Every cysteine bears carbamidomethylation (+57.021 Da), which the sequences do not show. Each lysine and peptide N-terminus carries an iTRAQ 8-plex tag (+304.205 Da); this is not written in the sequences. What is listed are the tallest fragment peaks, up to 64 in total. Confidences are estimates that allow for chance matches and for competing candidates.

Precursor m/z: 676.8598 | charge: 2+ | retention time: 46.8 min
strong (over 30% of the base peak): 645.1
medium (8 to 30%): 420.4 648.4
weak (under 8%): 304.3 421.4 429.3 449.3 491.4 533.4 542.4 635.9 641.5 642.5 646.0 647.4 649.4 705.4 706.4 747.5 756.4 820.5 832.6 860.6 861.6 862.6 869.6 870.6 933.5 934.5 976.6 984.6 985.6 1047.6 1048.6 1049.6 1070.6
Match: DIDVIM(+15.99)GGGR
Confidence: very likely, 90%
Elemental formula: C49[13C]7H97N16[15N]O19S
Precursor error: -1.6 ppm
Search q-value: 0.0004
Source protein: Alkaline phosphatase, tissue-nonspecific isozyme (Alpl, P08289)
Precursor neutral mass: 1351.705 Da
Peaks accounted for:
- 705.4: y7
- 933.5: y9
- 420.4: b1
- 533.4: b2
- 648.4: b3
- 747.5: b4
- 860.6: b5
- 1047.6: b7-NH3
- 421.4: b1 13C
- 649.4: b3 13C
- 706.4: y7 13C
- 934.5: y9 13C

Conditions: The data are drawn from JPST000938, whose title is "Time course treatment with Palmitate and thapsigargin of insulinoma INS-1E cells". The sample comes from Rattus rattus. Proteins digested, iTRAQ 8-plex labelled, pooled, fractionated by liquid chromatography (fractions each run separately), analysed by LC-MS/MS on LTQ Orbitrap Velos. Sample conditions: material: INS-1E insulinoma cells; strain: INS-1E. Proteolytic enzyme: trypsin. The spectra come from LTQ Orbitrap Velos, and fragmentation was by CID. Fragment tolerance: 0.5 m/z.